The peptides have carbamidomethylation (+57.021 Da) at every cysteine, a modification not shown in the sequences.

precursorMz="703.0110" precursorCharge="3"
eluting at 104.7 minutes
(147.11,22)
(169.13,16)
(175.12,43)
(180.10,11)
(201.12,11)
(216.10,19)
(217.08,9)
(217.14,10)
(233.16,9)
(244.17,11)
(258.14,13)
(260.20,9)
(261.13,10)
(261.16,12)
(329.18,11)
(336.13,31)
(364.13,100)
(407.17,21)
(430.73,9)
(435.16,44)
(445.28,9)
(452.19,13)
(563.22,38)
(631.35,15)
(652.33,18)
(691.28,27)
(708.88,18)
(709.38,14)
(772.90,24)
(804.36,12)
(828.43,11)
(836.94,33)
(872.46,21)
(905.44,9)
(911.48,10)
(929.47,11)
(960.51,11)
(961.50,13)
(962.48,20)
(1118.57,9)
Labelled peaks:
mz,ion
175.12,y1 +R
430.73,y7^2+
652.33,y12^2+
708.88,y13^2+ +L
772.90,y14^2+ +Q
836.94,y15^2+ +Q
872.46,y16^2+ +A
364.13,b3 +[Gln->pyro-Glu]-QDH
435.16,b4 +A
563.22,b5 +Q
691.28,b6 +Q
804.36,b7 +L
828.43,y15-NH3^2+
336.13,a3
407.17,a4
201.12,internal-SL
452.19,internal-DHAQ
Call: [Gln->pyro-Glu]-QDHAQQLATAAEEREASLR, 90%
Modifications: cyclisation to pyroglutamate on the N-terminus; Chemical formula: C86H139N29O33; Theoretical neutral mass: 2106.0090 Da; Precursor mass error: +1.0 ppm; Explained intensity: 63%; Bond coverage: 7 of 18; Protein: Nuclear mitotic apparatus protein 1 (NUMA1, Q14980); Protein positions: 579-597; Precursor neutral mass: 2106.011 Da; Order taken from the database: Q1-H3, A8-E12, E13-L18

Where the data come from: Organism of origin: Homo sapiens. Protein digestion was performed with trypsin. Ion dissociation was performed by HCD.